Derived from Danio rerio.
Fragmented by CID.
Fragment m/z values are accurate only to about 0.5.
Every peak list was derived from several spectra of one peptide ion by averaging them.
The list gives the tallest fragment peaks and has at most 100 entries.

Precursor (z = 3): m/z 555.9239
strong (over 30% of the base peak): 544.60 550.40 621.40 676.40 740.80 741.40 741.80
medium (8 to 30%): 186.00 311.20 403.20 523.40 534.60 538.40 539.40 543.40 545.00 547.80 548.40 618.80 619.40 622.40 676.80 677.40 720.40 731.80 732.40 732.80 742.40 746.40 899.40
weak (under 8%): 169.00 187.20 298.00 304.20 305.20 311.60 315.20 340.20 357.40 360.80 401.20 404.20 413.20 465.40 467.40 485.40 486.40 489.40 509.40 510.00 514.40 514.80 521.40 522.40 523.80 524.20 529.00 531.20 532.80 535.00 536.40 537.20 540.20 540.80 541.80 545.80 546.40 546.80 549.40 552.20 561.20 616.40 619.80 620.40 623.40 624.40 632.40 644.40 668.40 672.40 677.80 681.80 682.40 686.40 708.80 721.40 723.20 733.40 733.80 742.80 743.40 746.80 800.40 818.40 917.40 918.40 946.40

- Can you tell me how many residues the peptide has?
  Residue count: 14.

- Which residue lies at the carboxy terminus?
  R, arginine.

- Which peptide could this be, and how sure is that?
  GQEDMKEQVAM[Oxidation]VER (near certain)

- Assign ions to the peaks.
  - 304.20: y2
- 403.20: y3
- 550.40: y4
- 621.40: y5
- 311.20: y5(2+)
- 720.40: y6
- 618.80: y10(2+)
- 676.40: y11(2+)
- 740.80: y12(2+)
- 186.00: b2
- 315.20: b3
- 561.20: b5
- 818.40: b7
- 946.40: b8
- 523.40: b9(2+)
- 746.40: b13(2+)
- 622.40: y5 M+1
- 721.40: y6 M+1

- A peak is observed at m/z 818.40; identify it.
  m/z 818.40 corresponds to b7, i.e. the first 7 residues (GQEDMKE), charge 1+.

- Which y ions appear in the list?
  y2, y3, y4, y5, y6, y10, y11 and y12.